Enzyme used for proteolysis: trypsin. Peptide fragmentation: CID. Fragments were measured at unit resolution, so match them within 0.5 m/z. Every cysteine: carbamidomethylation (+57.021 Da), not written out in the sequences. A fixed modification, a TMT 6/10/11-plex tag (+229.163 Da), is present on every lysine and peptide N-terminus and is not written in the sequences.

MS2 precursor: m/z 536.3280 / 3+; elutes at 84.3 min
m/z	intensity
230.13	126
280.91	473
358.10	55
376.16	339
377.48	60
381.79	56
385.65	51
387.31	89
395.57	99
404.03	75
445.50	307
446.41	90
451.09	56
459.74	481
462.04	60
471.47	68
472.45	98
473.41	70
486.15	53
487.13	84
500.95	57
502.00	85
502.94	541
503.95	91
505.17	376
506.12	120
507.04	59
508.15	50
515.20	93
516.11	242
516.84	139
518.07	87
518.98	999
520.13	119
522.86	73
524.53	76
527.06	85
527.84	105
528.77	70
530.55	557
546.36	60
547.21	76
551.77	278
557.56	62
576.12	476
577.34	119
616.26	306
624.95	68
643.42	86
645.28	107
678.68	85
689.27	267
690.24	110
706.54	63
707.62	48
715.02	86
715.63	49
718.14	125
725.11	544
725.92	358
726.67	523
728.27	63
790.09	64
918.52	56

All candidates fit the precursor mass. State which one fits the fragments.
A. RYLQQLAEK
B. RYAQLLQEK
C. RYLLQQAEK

RYLQQLAEK, listed as A. How many b and y ions does each candidate match? 12 for A, 4 for B and 7 for C.

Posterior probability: 0.99
Peak assignments: p-18^3 (530.55); b_5^2 (459.74); y_3 (576.12); y_2 (505.17); y_1 (376.16); b_8^2 (616.26); b_7^2 (551.77); y_4 (689.27); b_6^2 (516.11); y_2 13C (506.12); y_4 13C (690.24); b_3-17 (645.28); b_4^2 (395.57); y_2-18 (487.13); b_5 (918.52)